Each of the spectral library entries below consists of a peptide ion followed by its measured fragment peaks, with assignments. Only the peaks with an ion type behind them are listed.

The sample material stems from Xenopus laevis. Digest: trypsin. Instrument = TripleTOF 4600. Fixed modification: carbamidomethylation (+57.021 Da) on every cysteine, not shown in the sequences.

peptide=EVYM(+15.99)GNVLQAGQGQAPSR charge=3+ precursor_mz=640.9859
• {201.121, 103} = a2+
• {242.149, 53} = int LQ
• {257.126, 71} = int QAG
• {271.140, 44} = y5-NH3++
• {311.108, 58} = int YM(+15.99)
• {314.149, 44} = int QGQ
• {342.181, 126} = y3-NH3+
• {359.205, 334} = y3+
• {374.173, 124} = b3-H2O+
• {413.213, 62} = y4-NH3+
• {430.242, 356} = y4+
• {482.173, 103} = int YM(+15.99)GN
• {521.212, 137} = b4-H2O+
• {541.283, 44} = y5-NH3+
• {558.300, 155} = y5+
• {578.239, 53} = b5-H2O+
• {615.324, 929} = y6+
• {692.275, 75} = b6-H2O+
• {710.298, 150} = b6+
• {726.357, 45} = y7-NH3+
• {743.390, 332} = y7+
• {783.381, 142} = y8-NH3+
• {791.347, 473} = b7-H2O+
• {792.335, 184} = b7-NH3+
• {800.407, 784} = y8+
• {809.355, 611} = b7+
• {854.416, 128} = y9-NH3+
• {871.448, 1000} = y9+
• {904.438, 49} = b8-H2O+
• {922.438, 55} = b8+
• {981.501, 120} = y10-H2O+
• {982.479, 178} = y10-NH3+
• {999.508, 428} = y10+
Confidence in the match: confident